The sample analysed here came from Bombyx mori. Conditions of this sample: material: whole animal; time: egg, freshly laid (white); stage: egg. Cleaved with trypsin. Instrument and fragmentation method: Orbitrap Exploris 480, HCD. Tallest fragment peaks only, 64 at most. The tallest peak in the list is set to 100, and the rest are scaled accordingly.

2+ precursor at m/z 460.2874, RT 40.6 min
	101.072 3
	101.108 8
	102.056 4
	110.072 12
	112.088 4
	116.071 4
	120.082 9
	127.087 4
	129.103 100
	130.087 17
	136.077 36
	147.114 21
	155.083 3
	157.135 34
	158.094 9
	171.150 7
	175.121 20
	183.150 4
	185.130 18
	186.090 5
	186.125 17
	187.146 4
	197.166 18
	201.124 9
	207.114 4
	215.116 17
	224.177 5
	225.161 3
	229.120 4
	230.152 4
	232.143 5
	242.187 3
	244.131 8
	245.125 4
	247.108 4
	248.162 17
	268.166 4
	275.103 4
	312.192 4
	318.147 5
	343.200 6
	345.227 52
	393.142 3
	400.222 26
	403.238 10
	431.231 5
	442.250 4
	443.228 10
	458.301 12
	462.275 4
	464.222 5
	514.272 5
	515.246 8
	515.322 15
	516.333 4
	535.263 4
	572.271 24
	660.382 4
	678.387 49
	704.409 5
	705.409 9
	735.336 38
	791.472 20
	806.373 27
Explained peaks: y1 +K (147.114); y2 +T (248.162); y4 +PL (458.301); y5 +G (515.322); y6 +Y (678.387); y7 +I (791.472); b2 +KI (242.187); b4 +YG (462.275); y1-H2O (129.103); y1-NH3 (130.087); y2-H2O (230.152); y6-H2O (660.382); b2-H2O (224.177); b2-NH3 (225.161); a1 (101.108); internal GPL (268.166); internal PLT (312.192); internal YGP (318.147); internal IYGP (431.231); imm Y (136.077)
Peptide candidates:
- KIYGPLTK	99%
Modifications: none | Precursor mass error: +6.9 ppm | Matched intensity: 41% | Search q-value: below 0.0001 | Measured neutral mass: 918.560 Da | Residues the ladder does not order: P5-L6